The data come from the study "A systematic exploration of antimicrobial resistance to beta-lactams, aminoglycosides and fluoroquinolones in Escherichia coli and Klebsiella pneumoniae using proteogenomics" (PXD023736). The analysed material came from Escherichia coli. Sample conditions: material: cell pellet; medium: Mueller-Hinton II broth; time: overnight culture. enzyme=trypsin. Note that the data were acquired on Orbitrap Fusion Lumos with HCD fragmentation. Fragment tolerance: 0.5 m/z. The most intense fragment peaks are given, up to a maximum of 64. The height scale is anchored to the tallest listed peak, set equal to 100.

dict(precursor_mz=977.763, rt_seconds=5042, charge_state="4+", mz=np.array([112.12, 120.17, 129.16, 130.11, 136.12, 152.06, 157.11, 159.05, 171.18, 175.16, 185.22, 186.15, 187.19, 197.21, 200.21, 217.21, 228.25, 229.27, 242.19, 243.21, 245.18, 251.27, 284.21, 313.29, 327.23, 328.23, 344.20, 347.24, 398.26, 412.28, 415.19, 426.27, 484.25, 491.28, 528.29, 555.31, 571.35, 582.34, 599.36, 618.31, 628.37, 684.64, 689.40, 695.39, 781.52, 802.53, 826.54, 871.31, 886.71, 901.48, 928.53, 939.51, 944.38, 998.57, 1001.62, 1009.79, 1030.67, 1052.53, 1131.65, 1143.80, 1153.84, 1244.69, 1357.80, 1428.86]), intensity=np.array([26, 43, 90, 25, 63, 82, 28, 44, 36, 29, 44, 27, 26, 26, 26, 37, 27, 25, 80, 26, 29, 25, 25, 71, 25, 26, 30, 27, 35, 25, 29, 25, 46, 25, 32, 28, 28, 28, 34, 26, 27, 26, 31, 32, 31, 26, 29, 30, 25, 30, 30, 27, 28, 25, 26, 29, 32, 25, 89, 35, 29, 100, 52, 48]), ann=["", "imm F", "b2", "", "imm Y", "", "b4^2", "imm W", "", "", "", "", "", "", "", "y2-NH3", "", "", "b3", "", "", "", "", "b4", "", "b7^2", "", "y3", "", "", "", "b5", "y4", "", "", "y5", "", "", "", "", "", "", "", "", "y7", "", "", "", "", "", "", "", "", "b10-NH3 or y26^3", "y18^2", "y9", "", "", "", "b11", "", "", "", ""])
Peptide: AGIALNDNFVKLVSWYDNETGYSNKVLDLIAHISK - 0.90
PTMs: none; Formula: C178H275N45O54; Matched intensity: 33%; Backbone bonds with an ion: 12 of 34; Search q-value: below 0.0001; Taxon: Escherichia coli; Precursor neutral mass: 3907.023 Da